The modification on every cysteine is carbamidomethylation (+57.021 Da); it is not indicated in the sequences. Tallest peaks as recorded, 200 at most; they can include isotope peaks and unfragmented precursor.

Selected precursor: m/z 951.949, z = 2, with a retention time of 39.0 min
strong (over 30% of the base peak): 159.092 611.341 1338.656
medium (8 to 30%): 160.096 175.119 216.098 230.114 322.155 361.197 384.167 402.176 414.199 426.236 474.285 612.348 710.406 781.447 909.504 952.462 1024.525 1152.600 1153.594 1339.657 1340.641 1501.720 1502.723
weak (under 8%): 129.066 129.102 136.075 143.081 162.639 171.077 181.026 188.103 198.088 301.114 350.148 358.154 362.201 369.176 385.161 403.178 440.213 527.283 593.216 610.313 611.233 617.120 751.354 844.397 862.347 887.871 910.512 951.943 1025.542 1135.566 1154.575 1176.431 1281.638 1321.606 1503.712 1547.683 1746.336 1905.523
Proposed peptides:
* NTWYGEQDQAVHLWR | 0.99
Backbone bonds with an ion: 13 of 14 | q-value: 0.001
Peaks accounted for: imm(Y) at 136.08; imm(W) at 159.09; imm(W) isotope at 160.10; y1 at 175.12; a2 at 188.10; b2-H2O at 198.09; b2 at 216.10; int(WY-CO) at 322.16; int(WY) at 350.15; y2 at 361.20; y2 isotope at 362.20; b3-H2O at 384.17; b3 at 402.18; b3 isotope at 403.18; int(DQAV) at 414.20; y3 at 474.29; y4 at 611.34; y4 isotope at 612.35; y5 at 710.41; y12++ at 751.35; y6 at 781.45; y13++ at 844.40; b7-NH3 at 862.35; y7 at 909.50; y7 isotope at 910.51; prec++ at 951.94; y8 at 1024.53; y9-NH3 at 1135.57; y9 at 1152.60; y9 isotope at 1153.59; y10 at 1281.64; y11-NH3 at 1321.61; y11 at 1338.66; y11 isotope at 1339.66; y12 at 1501.72; y12 isotope at 1502.72

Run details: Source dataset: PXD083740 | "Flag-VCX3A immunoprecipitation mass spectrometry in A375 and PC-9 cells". Sample organism: Homo sapiens. Sample details: material: nuclear extract; genotype: doxycycline-inducible 3xFlag-VCX3A; extract: anti-Flag immunoprecipitate. The digestion used trypsin. Spectra were recorded on Q Exactive HF using HCD fragmentation.